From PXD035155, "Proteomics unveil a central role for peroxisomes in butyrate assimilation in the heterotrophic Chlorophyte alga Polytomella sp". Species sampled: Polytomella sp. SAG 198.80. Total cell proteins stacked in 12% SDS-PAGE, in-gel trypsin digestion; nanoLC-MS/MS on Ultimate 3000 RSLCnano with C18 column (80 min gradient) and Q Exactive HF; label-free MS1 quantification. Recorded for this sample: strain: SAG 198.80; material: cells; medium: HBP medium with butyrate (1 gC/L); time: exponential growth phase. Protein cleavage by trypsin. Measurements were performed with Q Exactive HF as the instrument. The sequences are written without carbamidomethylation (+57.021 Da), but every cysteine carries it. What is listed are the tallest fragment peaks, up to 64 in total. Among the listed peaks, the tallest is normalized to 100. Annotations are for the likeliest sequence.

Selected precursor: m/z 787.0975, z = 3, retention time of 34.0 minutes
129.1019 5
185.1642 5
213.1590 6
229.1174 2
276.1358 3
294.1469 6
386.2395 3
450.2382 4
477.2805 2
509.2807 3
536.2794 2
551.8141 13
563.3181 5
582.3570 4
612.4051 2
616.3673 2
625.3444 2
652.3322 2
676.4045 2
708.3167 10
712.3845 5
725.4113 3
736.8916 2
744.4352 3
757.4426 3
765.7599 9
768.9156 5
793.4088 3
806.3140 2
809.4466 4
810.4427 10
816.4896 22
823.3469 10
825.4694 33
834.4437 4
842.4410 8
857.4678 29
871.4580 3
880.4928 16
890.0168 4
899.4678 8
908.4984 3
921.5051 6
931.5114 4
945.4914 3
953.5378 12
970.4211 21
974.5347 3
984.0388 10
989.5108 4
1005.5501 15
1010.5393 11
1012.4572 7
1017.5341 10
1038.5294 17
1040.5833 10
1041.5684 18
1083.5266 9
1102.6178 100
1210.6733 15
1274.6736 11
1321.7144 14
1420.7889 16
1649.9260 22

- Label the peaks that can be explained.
  294.1469 y(2) | 450.2382 y(4) | 563.3181 y(5) | 676.4045 y(6) | 880.4928 y(8) | 509.2807 y(9)++ | 1274.6736 y(12) | 857.4678 y(17)++ | 921.5051 y(18)++ | 213.1590 b(2) | 871.4580 b(9) | 768.9156 b(16)++ | 842.4410 b(17)++ | 984.0388 b(20)++ | 129.1019 y(1)-H2O | 276.1358 y(2)-H2O | 386.2395 y(4)-CH4SO | 612.4051 y(6)-CH4SO | 816.4896 y(8)-CH4SO | 477.2805 y(9)-CH4SO++ | 1040.5833 y(10)-CH4SO | 1649.9260 y(17)-CH4SO | 825.4694 y(17)-CH4SO++ | 582.3570 b(6)-CH4SO | 725.4113 b(7)-H2O | 185.1642 a(2) | 765.7599 prec-CH4SO+++

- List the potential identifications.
  1. VLASM[Oxidation]KPGATLGLSHGFLLGVM[Oxidation]K | secure, 99%

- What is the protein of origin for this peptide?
  Acetohydroxy-acid reductoisomerase (PPAR00522_LOCUS1196, A0A7S0UNF4, Polytomella parva), residues 175 to 197.

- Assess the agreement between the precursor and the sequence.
  Computed m/z 787.1007, giving -4.1 ppm error.